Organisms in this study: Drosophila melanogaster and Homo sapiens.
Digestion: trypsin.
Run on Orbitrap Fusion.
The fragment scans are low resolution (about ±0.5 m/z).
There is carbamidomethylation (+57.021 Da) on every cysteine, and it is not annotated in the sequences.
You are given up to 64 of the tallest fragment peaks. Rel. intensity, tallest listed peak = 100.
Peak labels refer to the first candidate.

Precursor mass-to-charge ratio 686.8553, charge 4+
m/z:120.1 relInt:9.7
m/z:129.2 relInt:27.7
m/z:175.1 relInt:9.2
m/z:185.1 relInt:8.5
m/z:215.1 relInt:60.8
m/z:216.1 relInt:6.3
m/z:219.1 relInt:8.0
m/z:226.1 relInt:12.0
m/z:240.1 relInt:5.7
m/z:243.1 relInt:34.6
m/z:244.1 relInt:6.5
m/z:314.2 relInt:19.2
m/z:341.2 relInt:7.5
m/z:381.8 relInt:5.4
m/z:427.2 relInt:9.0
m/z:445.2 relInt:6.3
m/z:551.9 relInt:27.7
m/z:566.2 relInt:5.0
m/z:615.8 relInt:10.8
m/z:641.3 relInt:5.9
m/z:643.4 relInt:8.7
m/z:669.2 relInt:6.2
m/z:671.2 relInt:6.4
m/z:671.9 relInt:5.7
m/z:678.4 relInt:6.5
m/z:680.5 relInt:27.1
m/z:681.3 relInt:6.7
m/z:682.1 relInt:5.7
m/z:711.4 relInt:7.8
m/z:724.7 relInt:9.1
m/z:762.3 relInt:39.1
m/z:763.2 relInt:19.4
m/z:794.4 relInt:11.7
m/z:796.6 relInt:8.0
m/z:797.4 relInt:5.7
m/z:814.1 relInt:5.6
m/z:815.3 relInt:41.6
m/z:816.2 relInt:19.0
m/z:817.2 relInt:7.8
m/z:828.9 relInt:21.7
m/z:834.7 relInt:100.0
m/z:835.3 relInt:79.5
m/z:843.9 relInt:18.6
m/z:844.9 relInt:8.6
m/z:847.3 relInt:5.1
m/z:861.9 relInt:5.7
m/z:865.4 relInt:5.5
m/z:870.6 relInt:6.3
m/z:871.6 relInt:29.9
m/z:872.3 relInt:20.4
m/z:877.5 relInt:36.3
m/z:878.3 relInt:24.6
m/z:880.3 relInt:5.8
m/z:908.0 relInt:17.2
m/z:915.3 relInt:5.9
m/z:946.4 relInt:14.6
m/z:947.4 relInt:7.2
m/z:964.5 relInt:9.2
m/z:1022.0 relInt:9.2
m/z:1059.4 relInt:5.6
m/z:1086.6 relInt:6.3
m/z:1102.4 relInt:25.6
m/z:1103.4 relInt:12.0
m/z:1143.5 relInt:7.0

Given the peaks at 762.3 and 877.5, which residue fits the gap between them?
Taking the difference yields 115.2, in agreement with aspartate (D), residue mass 115.0.

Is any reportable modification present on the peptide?
None.

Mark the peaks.
175.1 y1+ +R, 566.2 y4+ +VYE, 762.3 y6+ +PV, 381.8 y6++, 877.5 y7+ +D, 1102.4 y9+ +PK, 551.9 y9++, 615.8 y10++ +K, 680.5 y11++ +E, 794.4 y13++ +LD, 843.9 y14++ +V, 908.0 y15++ +K, 964.5 y16++ +L, 643.4 y16+++, 1022.0 y17++ +D, 1086.6 y18++ +E, 724.7 y18+++, 834.7 y22+++, 243.1 b2+ +LE, 870.6 b16++, 215.1 a2+, 763.2 y6+ M+1, 1103.4 y9+ M+1

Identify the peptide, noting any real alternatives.
* LEGGTDEDLKVLDEKPKDPVVYER (confidence 0.99)

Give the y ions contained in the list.
y1, y4, y6, y7, y9, y10, y11, y13, y14, y15, y16, y17, y18 and y22.

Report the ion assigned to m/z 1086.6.
The annotation at m/z 1086.6 is y18++, which stands for the last 18 residues (EDLKVLDEKPKDPVVYER), charge 2+.